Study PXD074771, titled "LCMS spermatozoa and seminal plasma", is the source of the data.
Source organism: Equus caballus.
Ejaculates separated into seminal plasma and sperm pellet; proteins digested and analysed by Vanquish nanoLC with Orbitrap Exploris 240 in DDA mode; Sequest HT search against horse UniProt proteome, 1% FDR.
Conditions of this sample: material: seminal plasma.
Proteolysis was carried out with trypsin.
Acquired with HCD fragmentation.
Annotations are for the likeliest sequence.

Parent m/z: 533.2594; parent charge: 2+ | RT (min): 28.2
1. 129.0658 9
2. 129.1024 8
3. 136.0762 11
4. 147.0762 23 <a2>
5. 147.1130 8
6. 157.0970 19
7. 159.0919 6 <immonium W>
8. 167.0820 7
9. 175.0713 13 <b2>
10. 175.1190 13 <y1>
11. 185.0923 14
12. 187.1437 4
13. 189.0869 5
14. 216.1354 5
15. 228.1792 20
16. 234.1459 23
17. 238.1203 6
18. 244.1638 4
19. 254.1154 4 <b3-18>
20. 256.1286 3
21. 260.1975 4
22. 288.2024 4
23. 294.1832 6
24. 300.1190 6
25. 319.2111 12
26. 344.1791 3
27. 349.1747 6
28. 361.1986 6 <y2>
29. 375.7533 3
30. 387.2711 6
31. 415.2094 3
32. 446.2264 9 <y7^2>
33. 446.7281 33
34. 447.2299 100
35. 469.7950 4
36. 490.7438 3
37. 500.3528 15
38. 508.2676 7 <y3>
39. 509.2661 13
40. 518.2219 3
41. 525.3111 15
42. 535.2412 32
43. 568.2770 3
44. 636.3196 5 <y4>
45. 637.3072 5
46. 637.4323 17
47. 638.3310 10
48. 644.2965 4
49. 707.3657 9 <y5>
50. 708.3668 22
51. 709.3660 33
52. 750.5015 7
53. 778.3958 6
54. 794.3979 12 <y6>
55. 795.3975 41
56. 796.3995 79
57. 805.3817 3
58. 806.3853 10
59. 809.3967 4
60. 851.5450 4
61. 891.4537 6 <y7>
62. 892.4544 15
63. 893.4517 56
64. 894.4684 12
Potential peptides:
- SSPSAQFWR 90%
PTMs: none | Theoretical neutral mass: 1064.5039 Da | Precursor error: +0.3 ppm | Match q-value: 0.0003 | Protein match: Phosphatidylethanolamine binding protein 4 (PEBP4, A0A9L0T910) | Measured neutral mass: 1064.504 Da | Order taken from the database: none